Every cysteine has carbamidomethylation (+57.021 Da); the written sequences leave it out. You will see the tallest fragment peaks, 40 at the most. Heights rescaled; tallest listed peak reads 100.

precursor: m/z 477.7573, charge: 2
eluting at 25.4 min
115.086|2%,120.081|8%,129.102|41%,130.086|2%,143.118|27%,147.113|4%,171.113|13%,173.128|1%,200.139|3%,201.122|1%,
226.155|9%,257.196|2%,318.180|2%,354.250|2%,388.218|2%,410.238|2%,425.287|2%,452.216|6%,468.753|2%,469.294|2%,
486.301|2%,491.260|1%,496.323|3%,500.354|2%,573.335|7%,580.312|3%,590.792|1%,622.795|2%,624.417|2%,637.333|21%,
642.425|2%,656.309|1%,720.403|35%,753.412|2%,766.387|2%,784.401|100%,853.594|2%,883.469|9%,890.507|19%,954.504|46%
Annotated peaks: y1 = 147.11; y4 = 452.22; y5 = 580.31; y6 = 637.33; y7 = 784.40; y8 = 883.47; b2 = 171.11; b3 = 318.18; y1-18 = 129.10; y1-17 = 130.09; y4-64 = 388.22; y6-64 = 573.34; y7-64 = 720.40; y7-18 = 766.39; a2 = 143.12; precursor-18^2 = 468.75; precursor = 954.50; Imm-F = 120.08
Proposed peptide: AVFGKSAM(ox)K (confident)
Mods: oxidation on M8
Molecular formula: C42H71N11O12S
Matched intensity: 83%
Cleavages seen: 6 of 8
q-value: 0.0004
Species: Homo sapiens
Neutral mass: 953.500 Da
Residues whose order the peaks leave open: S6-M8

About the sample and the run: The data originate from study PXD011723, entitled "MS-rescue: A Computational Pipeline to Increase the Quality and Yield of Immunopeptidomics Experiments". The specimen is from Homo sapiens. Detergent lysis, W6/32 anti-HLA class I immunoprecipitation, acid elution, reversed-phase prefractionation pooled into two fractions (odd/even), nano-UPLC-MS/MS on Orbitrap Fusion Lumos, unspecific cleavage, label-free. No enzymatic digestion preceded the measurement of these peptides. The mass spectrometer used for acquisition was Orbitrap Fusion Lumos.